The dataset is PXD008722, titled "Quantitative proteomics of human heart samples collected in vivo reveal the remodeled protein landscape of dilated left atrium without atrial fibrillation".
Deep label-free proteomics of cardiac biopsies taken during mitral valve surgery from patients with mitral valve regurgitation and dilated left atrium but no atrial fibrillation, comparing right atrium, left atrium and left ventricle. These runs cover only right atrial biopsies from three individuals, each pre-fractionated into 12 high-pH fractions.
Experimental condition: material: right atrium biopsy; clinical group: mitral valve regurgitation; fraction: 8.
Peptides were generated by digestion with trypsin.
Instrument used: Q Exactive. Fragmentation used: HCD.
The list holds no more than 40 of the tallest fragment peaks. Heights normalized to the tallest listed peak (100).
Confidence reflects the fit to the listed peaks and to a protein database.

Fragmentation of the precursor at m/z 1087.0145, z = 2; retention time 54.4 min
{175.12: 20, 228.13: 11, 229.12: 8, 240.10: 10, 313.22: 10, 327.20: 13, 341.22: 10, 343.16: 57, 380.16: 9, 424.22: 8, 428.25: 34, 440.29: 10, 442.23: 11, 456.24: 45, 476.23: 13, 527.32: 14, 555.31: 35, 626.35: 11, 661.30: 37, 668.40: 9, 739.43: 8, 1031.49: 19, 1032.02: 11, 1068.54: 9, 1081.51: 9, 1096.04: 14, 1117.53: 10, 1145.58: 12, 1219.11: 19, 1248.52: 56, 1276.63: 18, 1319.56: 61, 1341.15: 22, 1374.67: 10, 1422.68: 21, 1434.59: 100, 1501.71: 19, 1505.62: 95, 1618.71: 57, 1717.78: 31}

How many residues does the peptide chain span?
The peptide is 20 residues long.

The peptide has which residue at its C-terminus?
Arginine [R].

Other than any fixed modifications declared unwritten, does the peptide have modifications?
Yes. Modification list: deamidation on N9, carbamidomethylation on C11 and carbamidomethylation on C14.

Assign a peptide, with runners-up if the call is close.
- DLGGIVLAN[Deamidated]AC[Carbamidomethyl]GPC[Carbamidomethyl]IGQWDR (prob. 0.99)

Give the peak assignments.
{"175.12": "y(1)", "228.13": "internal-LGG", "229.12": "b(2)", "327.20": "internal-GGIV", "341.22": "internal-LGGI", "343.16": "b(4)", "428.25": "a(5)", "456.24": "b(5)", "476.23": "y(3)", "527.32": "a(6)", "555.31": "b(6)", "661.30": "y(5)", "668.40": "b(7)", "739.43": "b(8)", "1248.52": "y(10)", "1319.56": "y(11)", "1434.59": "y(12)", "1505.62": "y(13)", "1618.71": "y(14)", "1717.78": "y(15)"}

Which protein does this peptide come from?
Aconitate hydratase, mitochondrial (ACO2, Q99798), residues 438 to 457.

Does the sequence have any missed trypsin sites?
No missed sites.

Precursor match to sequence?
Calculated m/z: 1087.0119; error: +2.4 ppm.

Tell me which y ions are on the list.
y1, y3, y5, y10, y11, y12, y13, y14 and y15.